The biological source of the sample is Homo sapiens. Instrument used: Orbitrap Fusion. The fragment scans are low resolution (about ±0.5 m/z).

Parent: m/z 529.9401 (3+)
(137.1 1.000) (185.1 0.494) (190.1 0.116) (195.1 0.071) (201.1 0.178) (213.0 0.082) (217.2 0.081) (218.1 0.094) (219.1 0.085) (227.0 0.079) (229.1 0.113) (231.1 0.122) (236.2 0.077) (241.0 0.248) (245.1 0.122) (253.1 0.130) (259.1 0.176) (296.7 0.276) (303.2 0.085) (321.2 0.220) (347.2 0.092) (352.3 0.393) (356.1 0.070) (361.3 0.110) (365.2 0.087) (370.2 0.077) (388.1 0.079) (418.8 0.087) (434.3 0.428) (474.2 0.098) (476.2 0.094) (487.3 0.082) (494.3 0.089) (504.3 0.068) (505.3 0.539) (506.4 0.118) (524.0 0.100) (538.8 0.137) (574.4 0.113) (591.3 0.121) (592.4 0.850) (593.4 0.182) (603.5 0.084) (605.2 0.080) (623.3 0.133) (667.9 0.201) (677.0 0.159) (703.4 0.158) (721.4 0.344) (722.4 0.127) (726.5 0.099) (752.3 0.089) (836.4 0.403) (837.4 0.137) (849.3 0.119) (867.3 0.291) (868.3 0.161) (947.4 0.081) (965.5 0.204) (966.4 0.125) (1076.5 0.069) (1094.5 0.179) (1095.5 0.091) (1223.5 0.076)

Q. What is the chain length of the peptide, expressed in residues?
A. 13 residues long.

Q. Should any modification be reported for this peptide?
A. Yes, this peptide carries a heavy SILAC label on K1, a heavy SILAC label on K12 and a heavy SILAC label on R13.

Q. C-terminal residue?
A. Arginine, R.

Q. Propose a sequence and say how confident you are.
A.
#1 K(+8)VEEEEDESALK(+8)R(+10), probability 99%

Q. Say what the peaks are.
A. 185.1 is y1 | 218.1 is b2-H2O or y3^2 | 236.2 is b2 | 253.1 is y4^2 | 296.7 is y5^2 | 303.2 is y2-H2O | 321.2 is y2 | 347.2 is b3-H2O | 352.3 is y6-H2O^2 | 361.3 is y6^2 | 365.2 is b3 | 418.8 is y7^2 | 434.3 is y3 | 474.2 is y8-H2O^2 | 476.2 is b4-H2O | 487.3 is y4-H2O | 494.3 is b4 | 505.3 is y4 | 506.4 is y4 iso1 | 524.0 is precursor-H2O^3 | 538.8 is y9-H2O^2 | 574.4 is y5-H2O | 592.4 is y5 | 593.4 is y5 iso1 | 605.2 is b5-H2O | 623.3 is b5 | 667.9 is y11-H2O^2 | 677.0 is y11^2 | 703.4 is y6-H2O | 721.4 is y6 | 722.4 is y6 iso1 | 726.5 is y12^2 | 752.3 is b6 | 836.4 is y7 | 837.4 is y7 iso1 | 849.3 is b7-H2O | 867.3 is b7 | 868.3 is b7 iso1 | 947.4 is y8-H2O | 965.5 is y8 | 966.4 is y8 iso1 | 1076.5 is y9-H2O | 1094.5 is y9 | 1095.5 is y9 iso1 | 1223.5 is y10

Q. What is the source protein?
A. DNA replication licensing factor MCM6 (MCM6, Q14566), residues 733 to 745.

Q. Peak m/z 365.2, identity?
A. Ion b3 is the peak at m/z 365.2: the first 3 residues (KVE), charge 1+.